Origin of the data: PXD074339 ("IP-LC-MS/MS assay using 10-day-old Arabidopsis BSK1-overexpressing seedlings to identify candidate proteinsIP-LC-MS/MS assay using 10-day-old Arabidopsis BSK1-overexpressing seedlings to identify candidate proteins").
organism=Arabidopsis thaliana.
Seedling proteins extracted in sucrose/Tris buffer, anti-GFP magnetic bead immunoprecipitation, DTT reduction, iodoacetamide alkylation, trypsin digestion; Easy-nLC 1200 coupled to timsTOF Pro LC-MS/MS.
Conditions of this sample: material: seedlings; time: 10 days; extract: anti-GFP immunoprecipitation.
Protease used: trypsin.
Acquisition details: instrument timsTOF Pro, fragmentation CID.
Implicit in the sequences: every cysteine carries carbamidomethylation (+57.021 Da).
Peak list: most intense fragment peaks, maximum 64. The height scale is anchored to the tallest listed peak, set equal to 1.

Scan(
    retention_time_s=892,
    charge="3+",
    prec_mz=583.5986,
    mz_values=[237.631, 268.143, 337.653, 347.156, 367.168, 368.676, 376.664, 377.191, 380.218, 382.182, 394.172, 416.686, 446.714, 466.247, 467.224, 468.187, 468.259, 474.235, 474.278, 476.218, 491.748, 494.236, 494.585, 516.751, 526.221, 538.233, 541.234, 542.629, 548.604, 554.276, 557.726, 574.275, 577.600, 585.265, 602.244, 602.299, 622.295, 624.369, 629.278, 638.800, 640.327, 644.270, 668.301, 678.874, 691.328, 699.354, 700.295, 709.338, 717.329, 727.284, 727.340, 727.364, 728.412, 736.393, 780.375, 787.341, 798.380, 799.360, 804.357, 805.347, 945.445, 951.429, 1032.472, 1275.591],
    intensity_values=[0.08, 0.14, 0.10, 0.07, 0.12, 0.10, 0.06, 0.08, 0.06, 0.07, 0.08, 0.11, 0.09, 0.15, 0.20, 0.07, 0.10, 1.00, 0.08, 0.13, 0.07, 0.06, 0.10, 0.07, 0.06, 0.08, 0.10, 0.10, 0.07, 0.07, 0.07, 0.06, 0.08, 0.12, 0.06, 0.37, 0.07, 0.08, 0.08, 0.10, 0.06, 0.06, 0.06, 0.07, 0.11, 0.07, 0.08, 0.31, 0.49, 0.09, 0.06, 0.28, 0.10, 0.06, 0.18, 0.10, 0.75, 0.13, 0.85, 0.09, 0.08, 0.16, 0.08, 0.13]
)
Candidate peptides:
1. LHQSSSSAFSDQPSDR (confidence 90%)
Chemical formula: C71H109N23O29 | Precursor error: -1.2 ppm | Share of listed intensity explained: 61% | Backbone bonds with an ion: 7 of 15 | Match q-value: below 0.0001
Fragment ions: 268.143 is b5-H2O²⁺, 394.172 is y7-NH3²⁺, 466.247 is b4, 474.235 is y4, 476.218 is y8²⁺, 516.751 is b10²⁺, 577.600 is prec-H2O³⁺, 585.265 is y5-NH3, 602.299 is y5, 622.295 is b6-H2O, 629.278 is b12-H2O²⁺, 699.354 is a7, 700.295 is y6-NH3, 709.338 is b7-H2O, 717.329 is y6, 727.340 is b7, 780.375 is b8-H2O, 787.341 is y7-NH3, 798.380 is b8, 804.357 is y7, 945.445 is b9, 951.429 is y8, 1032.472 is b10, 1275.591 is b12